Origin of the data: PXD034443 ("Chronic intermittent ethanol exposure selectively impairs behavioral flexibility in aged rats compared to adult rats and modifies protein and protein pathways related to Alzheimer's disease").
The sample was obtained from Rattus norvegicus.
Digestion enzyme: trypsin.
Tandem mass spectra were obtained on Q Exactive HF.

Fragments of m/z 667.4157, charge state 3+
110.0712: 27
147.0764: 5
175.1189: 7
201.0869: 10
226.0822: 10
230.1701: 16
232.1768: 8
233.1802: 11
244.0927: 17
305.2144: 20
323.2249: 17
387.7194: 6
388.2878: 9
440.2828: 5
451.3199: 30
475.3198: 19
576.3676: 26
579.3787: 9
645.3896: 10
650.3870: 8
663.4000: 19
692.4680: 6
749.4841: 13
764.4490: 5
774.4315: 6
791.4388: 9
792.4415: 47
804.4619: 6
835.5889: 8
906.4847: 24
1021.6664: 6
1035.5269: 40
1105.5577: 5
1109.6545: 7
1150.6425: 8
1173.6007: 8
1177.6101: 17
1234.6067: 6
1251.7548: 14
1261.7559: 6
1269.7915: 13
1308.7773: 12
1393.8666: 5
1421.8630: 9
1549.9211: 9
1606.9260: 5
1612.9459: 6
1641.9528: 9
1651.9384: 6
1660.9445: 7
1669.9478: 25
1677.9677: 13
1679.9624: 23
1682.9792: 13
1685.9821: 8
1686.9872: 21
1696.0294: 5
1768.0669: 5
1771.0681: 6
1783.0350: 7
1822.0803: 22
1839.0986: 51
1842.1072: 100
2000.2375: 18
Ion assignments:
451.3199 → y1 +K[TMTpro]
579.3787 → y2 +Q
692.4680 → y3 +L
749.4841 → y4 +G
1150.6425 → y8
1021.6664 → b4
1251.7548 → b6 +TE
1308.7773 → b7 +G
1421.8630 → b8 +L
1549.9211 → b9 +Q
1393.8666 → a8
2000.2375 → prec
305.2144 → whole tag
Assignment: [TMTpro]-LK[TMTpro]GNTEGLQK[TMTpro]
Certainty: 0.90
Chemical formula: C70[13C]21H157N17[15N]6O25
Monoisotopic mass: 1999.2248 Da
Precursor error: +0.3 ppm
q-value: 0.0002
From protein: Apolipoprotein A-IV (Apoa4, P02651)
Position in protein: 278-287
Protein's organism: Rattus norvegicus
Residues whose order the peaks leave open: L1-K2, G3-N4, T5-E6